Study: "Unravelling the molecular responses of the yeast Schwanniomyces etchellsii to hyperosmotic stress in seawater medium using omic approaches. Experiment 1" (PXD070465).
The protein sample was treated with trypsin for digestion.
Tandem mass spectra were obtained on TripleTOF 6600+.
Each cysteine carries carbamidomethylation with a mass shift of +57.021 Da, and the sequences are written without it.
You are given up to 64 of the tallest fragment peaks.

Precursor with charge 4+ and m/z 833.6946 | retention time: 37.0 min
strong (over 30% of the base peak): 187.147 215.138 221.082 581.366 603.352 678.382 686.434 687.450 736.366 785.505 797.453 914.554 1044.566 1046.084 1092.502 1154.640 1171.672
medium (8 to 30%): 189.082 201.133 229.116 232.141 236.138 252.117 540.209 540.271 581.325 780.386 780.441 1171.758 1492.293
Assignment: VPASLLDTPLDTSLKPNDPDAQEEVVDLVLK
Conf.: 60%
Observed mass: 3330.749 Da
Identified fragments: [(581.366, "b6"), (678.382, "b7-H2O"), (686.434, "y6"), (785.505, "y7"), (797.453, "b8"), (914.554, "y8"), (1154.640, "y10-NH3"), (1171.672, "y10")]